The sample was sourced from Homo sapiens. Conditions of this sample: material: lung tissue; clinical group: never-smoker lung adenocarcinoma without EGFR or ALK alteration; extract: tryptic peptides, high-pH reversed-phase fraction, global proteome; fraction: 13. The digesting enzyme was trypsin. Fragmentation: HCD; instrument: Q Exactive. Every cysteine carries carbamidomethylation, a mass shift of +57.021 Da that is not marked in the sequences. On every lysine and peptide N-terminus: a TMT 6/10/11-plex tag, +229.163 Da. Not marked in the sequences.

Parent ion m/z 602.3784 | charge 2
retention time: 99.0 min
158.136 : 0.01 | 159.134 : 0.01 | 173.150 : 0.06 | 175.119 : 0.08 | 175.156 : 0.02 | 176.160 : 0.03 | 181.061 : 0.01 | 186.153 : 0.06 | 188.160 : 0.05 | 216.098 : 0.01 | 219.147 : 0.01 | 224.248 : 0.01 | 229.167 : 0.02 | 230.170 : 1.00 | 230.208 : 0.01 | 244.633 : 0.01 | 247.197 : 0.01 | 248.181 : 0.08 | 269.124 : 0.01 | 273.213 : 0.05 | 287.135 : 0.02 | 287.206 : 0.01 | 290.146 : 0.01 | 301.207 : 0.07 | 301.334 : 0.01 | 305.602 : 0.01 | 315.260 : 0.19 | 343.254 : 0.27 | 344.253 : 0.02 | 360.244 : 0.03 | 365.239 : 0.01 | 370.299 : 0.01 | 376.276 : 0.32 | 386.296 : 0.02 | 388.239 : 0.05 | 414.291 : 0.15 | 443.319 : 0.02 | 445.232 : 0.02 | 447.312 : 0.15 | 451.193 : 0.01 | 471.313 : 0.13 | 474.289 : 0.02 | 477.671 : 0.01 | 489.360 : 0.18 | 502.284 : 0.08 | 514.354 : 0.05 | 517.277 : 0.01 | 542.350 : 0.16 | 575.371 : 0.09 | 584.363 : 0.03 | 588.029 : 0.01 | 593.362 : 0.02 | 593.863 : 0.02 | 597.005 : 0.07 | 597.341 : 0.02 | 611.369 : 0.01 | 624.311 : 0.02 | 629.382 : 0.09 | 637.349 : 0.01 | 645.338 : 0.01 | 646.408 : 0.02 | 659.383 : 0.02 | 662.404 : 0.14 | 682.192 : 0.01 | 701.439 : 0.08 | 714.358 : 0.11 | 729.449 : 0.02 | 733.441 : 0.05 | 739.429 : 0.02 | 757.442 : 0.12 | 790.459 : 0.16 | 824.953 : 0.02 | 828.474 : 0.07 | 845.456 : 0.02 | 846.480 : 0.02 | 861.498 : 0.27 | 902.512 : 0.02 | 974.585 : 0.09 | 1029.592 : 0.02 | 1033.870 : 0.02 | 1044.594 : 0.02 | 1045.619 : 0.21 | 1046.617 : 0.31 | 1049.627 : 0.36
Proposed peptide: LAGASQAK
Match confidence: 0.99
Close rivals: none in contention
Elemental formula: C47[13C]8H96N12[15N]2O15; Error: +2.8 ppm; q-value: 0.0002; Protein match: SH3 domain-containing protein 19 (SH3D19, Q5HYK7); Residues: 170-177; Taxon: Homo sapiens; Neutral mass: 1202.742 Da; Order taken from the database: none
Fragment matches:
mz,ion
216.098,internal GAS
230.170,whole tag
269.124,internal ASQ-H2O
287.135,internal ASQ
315.260,a1+
343.254,b1+
376.276,y1+
386.296,a2+
414.291,b2+
443.319,a3+
447.312,y2+
471.313,b3+
514.354,a4+
542.350,b4+
575.371,y3+
593.863,p-NH3++
611.369,b5-H2O+
629.382,b5+
662.404,y4+
729.449,a6+
733.441,y5+
739.429,b6-H2O+
757.442,b6+
790.459,y6+
828.474,b7+
861.498,y7+
Probable second peptide in the scan: ASNPDLK, charge 2, m/z 601.86; its peaks: b2+ 388.239, y2+ 489.360, b3+ 502.284, y4+ 701.439, b5+ 714.358, y6+ 902.512